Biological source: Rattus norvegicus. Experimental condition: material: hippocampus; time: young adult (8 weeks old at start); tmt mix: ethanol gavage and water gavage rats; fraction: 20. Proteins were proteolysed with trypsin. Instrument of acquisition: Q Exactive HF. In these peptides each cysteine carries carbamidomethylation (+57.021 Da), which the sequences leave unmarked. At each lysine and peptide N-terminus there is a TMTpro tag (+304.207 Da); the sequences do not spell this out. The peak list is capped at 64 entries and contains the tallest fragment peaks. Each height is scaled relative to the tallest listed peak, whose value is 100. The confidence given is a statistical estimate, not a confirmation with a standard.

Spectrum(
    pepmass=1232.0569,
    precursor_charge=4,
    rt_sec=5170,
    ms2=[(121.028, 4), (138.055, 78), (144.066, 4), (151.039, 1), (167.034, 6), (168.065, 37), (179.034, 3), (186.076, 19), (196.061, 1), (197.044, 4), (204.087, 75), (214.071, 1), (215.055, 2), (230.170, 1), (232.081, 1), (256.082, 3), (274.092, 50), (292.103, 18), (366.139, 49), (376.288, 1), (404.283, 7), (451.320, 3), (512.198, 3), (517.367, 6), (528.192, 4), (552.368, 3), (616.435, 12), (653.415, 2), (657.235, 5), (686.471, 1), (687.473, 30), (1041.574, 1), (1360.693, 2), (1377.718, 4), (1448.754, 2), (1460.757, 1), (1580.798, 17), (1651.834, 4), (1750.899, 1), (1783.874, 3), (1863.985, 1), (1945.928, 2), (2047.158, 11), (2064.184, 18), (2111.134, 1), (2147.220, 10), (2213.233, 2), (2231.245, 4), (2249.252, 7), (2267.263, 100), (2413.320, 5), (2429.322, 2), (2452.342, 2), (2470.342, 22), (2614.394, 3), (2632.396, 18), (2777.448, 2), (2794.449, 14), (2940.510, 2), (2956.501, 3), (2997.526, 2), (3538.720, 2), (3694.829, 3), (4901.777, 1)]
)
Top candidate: VLVAPPSEEANTTK carrying about 2861 Da of N-glycan of unsettled composition
Confidence in the match: 90%
Neutral mass: 4924.198 Da
Fragment assignments:
| m/z | ion |
|---|---|
| 2267.26 | Y1 |
| 138.06 | ox HexNAc fragment |
| 204.09 | ox HexNAc |
| 274.09 | ox NeuAc-H2O |
| 366.14 | ox HexHexNAc |
| 168.07 | ox HexNAc-2H2O |
| 687.47 | b4 |
| 2470.34 | Y2 |
| 186.08 | ox HexNAc-H2O |
| 2632.40 | Y3 |
| 2064.18 | Y0 |
| 292.10 | ox NeuAc |
| 2794.45 | Y4 |
| 616.44 | b3 |
| 404.28 | b1 |
| 517.37 | b2 |
| 657.24 | ox HexHexNAcNeuAc |
| 1377.72 | y10 |
| 144.07 | ox HexNAc fragment |
| 528.19 | ox Hex2HexNAc |
| 451.32 | y1 |
| 2956.50 | Y5 |
| 552.37 | y2 |
| 1360.69 | y10-NH3 |
| 653.42 | y3 |
| 1448.75 | y11 |
| 376.29 | a1 |